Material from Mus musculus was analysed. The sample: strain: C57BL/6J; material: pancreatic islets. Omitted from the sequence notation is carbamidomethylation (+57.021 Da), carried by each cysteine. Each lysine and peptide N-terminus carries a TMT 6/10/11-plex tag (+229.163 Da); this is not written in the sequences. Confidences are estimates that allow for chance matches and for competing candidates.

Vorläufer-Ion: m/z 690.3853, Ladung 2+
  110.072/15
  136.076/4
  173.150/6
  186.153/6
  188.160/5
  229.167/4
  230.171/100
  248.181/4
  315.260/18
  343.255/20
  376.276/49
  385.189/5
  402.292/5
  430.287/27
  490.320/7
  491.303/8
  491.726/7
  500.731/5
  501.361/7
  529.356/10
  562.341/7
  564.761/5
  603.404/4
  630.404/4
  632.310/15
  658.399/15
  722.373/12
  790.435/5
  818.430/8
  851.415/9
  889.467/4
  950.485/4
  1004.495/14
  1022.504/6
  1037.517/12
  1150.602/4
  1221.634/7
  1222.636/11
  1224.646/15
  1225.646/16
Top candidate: LSVECAN[+0.9840]K
Posterior probability: 99%
Chemical formula: C53[13C]8H104N12[15N]2O19S
Precursor error: +2.1 ppm
Matched intensity: 69%
Species: Mus musculus
Order taken from the database: none
Marked peaks:
230.171: whole tag
315.260: a1
343.255: b1
376.276: y1
402.292: a2
430.287: b2
491.303: y2
501.361: a3
529.356: b3
562.341: y3
630.404: a4
658.399: b4
722.373: y4
790.435: a5
818.430: b5
851.415: y5
889.467: b6
950.485: y6
1004.495: b7
1037.517: y7